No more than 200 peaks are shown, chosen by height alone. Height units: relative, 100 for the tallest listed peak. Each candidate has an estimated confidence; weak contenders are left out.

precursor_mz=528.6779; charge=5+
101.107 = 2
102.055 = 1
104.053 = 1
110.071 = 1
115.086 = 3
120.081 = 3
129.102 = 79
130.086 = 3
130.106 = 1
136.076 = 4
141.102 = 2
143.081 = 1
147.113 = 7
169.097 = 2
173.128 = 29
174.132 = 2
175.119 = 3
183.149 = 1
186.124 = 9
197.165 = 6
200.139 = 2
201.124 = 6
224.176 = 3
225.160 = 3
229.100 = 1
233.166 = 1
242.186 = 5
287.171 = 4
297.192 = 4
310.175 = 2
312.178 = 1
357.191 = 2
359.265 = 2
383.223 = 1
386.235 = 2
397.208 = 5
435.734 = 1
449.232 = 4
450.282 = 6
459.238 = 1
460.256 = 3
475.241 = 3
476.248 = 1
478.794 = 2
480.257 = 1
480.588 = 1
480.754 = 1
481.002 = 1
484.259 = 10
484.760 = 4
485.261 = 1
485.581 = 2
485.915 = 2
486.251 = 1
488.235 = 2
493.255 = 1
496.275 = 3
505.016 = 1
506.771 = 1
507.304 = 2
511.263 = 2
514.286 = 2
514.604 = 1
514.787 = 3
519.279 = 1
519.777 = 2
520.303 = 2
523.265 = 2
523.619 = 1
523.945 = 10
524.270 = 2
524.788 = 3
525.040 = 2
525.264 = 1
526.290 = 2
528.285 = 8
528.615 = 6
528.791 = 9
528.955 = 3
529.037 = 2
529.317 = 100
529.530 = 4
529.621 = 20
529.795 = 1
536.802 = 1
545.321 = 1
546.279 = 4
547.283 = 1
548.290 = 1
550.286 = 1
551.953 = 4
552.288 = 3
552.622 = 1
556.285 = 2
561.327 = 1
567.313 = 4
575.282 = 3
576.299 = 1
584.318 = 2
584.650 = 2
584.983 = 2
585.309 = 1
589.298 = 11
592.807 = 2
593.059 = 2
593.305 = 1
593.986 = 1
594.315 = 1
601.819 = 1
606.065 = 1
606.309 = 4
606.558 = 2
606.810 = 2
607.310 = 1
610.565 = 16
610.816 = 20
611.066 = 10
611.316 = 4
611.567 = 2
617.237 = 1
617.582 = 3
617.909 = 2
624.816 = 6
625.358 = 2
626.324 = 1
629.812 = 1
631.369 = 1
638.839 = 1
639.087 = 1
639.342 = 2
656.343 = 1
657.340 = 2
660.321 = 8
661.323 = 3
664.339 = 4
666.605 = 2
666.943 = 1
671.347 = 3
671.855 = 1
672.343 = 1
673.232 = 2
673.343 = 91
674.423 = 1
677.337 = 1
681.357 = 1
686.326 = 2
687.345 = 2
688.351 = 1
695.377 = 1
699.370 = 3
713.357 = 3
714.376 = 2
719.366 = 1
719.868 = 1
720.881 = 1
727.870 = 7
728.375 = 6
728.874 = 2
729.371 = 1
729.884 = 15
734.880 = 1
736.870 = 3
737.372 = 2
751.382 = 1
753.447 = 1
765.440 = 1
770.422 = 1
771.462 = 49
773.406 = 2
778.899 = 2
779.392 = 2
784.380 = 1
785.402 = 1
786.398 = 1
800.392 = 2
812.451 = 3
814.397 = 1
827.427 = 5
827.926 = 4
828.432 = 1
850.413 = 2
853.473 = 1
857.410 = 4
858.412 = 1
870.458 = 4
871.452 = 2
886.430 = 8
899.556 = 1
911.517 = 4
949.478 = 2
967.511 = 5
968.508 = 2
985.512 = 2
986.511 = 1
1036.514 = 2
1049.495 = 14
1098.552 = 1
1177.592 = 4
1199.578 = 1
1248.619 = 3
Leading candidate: SLAERVQESGKPMKMPPLNAYHR (confidence 90%)
Modified residues: none
Share of listed intensity explained: 14%
Cleavages seen: 12 of 22
Source protein: KH domain-containing protein (CXT95_09190, A0A2N8HZ16)
Protein positions: 95-117
Protein's organism: Akkermansia muciniphila
Observed mass: 2638.353 Da
Peak annotations:
| m/z | ion |
|---|---|
| 175.12 | y1 |
| 312.18 | y2 |
| 475.24 | y3 |
| 546.28 | y4 |
| 660.32 | y5 |
| 773.41 | y6 |
| 870.46 | y7 |
| 435.73 | y7^2 |
| 967.51 | y8 |
| 484.26 | y8^2 |
| 1098.55 | y9 |
| 727.87 | y12^2 |
| 485.58 | y12^3 |
| 576.30 | y15^3 |
| 201.12 | b2 |
| 514.60 | b14^3 |
| 719.37 | y12-17^2 |
| 639.34 | b6-17 |
| 173.13 | a2 |
| 101.11 | K immonium |
| 102.06 | E immonium |
| 104.05 | M immonium |
| 110.07 | H immonium |
| 136.08 | Y immonium |
| 174.13 | a2+i |
| 476.25 | y3+i |
| 484.76 | y8^2+i |
| 485.26 | y8^2+2i |
| 485.92 | y12^3+i |
| 486.25 | y12^3+2i |
| 547.28 | y4+i |
| 548.29 | y4+2i |
| 661.32 | y5+i |
| 719.87 | y12-17^2+i |
| 728.38 | y12^2+i |
| 728.87 | y12^2+2i |
| 729.37 | y12^2+3i |
| 968.51 | y8+i |

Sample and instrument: The sample analysed here came from Akkermansia muciniphila ATCC BAA-835. Experimental condition: strain: MucT (ATCC BAA-835); material: cells; medium: basal medium; treatment: vehicle control; time: 21 h. Digested with trypsin. Run on Orbitrap Exploris 480, fragmented with HCD.